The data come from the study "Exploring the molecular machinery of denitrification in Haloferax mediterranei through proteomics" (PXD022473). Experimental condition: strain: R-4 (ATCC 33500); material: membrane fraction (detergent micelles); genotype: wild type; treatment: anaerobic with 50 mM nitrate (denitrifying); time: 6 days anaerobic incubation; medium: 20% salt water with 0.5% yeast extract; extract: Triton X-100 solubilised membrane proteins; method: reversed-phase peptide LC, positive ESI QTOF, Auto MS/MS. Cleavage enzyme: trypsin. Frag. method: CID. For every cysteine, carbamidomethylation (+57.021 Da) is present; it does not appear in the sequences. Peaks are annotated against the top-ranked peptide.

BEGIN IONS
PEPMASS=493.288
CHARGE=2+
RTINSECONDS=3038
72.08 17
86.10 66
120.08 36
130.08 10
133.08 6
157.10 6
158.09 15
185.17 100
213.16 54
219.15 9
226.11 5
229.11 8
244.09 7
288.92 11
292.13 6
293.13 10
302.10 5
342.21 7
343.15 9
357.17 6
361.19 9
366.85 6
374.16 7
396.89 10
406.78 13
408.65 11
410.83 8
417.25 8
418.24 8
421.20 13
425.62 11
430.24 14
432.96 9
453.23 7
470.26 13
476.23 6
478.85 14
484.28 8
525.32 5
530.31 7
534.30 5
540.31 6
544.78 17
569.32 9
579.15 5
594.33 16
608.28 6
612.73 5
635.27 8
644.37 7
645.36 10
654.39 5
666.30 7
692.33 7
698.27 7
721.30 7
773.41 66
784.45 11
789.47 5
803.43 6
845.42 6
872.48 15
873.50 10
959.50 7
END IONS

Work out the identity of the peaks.
417.25 y3 +LER, 644.37 y5 +NL, 773.41 y6 +E, 872.48 y7 +V, 213.16 b2 +IV, 342.21 b3 +E, 569.32 b5 +NL, 158.09 y1-NH3, 185.17 a2, 484.28 p-H2O^2+, 229.11 int(VE), 72.08 immonium V, 86.10 immonium L/I

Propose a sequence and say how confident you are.
IVENLLER
Estimated confidence: high

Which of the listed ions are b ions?
b2, b3 and b5.

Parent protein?
ATP-binding cassette domain-containing protein (HFX_1078, I3R3I4), residues 135 to 142.

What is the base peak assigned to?
The peak at m/z 185.17 comes from a2, that is, the first 2 residues (IV), charge 1+, minus CO.